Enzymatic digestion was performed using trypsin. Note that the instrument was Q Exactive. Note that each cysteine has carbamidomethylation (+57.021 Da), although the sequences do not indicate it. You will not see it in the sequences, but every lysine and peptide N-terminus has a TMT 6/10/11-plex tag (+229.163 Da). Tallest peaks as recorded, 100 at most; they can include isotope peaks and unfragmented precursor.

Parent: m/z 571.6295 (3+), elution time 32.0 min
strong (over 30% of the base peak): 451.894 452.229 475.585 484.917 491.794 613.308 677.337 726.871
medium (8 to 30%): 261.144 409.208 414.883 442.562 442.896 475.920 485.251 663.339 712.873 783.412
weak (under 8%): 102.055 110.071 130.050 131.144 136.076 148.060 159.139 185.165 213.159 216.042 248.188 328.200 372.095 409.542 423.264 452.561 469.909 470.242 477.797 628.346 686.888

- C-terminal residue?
  Glutamate (E).

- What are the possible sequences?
  EKEHY(ph)QVLE (prob. 99%)

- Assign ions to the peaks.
  102.06 imm(E), 110.07 imm(H), 130.05 y1-H2O, 131.14 tag reporter, 136.08 imm(Y), 148.06 y1, 185.17 int VL-CO, 213.16 int VL, 216.04 imm(Y(ph)), 261.14 y2, 372.10 int Y(ph)Q, 423.26 b3++, 452.23 y8+++, 452.56 y8+++ isotope, 491.79 b4++, 613.31 b5++, 677.34 b6++, 726.87 b7++, 783.41 b8++